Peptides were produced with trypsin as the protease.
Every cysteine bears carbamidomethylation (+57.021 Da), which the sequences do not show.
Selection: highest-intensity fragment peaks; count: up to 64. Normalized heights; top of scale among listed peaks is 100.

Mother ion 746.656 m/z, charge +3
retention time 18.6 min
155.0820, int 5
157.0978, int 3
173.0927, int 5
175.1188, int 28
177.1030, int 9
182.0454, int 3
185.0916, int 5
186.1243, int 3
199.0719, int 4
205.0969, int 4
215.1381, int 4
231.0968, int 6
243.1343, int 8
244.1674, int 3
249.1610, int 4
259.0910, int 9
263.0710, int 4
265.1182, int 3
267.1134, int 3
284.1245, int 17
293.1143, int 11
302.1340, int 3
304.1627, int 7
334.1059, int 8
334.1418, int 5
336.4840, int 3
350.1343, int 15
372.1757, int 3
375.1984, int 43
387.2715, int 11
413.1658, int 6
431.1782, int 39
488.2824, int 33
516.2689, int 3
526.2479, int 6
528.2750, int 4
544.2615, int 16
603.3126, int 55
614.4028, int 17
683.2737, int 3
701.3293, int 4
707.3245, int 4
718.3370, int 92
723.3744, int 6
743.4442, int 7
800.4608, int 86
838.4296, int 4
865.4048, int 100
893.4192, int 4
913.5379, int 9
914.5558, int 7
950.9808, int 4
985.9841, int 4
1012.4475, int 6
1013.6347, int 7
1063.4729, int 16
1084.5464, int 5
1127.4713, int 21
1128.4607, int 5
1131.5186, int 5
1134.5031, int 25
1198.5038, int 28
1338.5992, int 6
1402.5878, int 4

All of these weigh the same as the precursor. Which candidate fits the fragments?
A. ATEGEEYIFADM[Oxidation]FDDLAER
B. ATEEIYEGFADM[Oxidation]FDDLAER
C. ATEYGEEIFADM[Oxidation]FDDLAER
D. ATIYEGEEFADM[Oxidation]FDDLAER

B, i.e. ATEEIYEGFADM[Oxidation]FDDLAER.

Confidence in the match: very high
Annotation:
155.0820  b2-H2O
173.0927  b2
175.1188  y1
177.1030  int GF-CO
205.0969  int GF
215.1381  int EI-CO
231.0968  int TE
243.1343  int EI
259.0910  int EE
263.0710  int DM[Oxidation]
265.1182  int YE-CO
284.1245  b3-H2O
293.1143  int YE
302.1340  b3
304.1627  y2
334.1059  int ADM[Oxidation]
334.1418  int EGF
350.1343  int YEG
372.1757  int EEI
375.1984  y3
413.1658  b4-H2O
431.1782  b4
488.2824  y4
516.2689  a5
526.2479  b5-H2O
544.2615  b5
603.3126  y5
707.3245  b6
718.3370  y6
865.4048  y7
1012.4475  y8
1063.4729  y9-CH4SO
1127.4713  y9
1134.5031  y10-CH4SO
1198.5038  y10
1338.5992  y12-CH4SO
1402.5878  y12